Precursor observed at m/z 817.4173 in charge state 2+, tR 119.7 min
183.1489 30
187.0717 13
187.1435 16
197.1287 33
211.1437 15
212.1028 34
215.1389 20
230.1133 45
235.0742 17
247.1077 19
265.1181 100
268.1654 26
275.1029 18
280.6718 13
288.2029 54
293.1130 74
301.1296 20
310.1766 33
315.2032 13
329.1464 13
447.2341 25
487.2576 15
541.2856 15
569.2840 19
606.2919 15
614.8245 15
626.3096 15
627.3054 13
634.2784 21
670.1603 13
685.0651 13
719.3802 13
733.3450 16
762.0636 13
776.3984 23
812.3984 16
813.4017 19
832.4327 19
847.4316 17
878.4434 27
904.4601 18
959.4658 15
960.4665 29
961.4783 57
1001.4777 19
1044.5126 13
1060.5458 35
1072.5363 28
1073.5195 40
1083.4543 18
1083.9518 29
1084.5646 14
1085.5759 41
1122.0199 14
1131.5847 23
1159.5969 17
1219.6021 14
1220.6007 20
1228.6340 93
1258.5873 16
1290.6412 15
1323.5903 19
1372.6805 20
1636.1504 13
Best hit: EYIPAVNAGIQEAMK, probability 0.99
Chemical formula: C72H116N18O23S | Calculated monoisotopic mass: 1632.8181 Da | Bond coverage: 9 of 14 | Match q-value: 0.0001 | Protein: Elongation factor G (fusA-1, Q8KAG9) | Taxon: Chlorobaculum tepidum | Measured neutral mass: 1632.820 Da
Fragment matches: [(606.2919, "y5"), (719.3802, "y6"), (776.3984, "y7"), (847.4316, "y8"), (961.4783, "y9"), (1060.5458, "y10"), (1131.5847, "y11"), (1228.6340, "y12"), (614.8245, "y12^2+"), (293.1130, "b2"), (275.1029, "b2-H2O"), (265.1181, "a2"), (268.1654, "int PAV"), (329.1464, "int QEA")]

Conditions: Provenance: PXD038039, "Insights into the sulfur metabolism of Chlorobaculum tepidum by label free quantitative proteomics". Species sampled: Chlorobaculum tepidum TLS. Experimental condition: material: whole cell lysate; time: 20 hours post incubation. The proteins were cleaved with trypsin. Acquired with HCD fragmentation.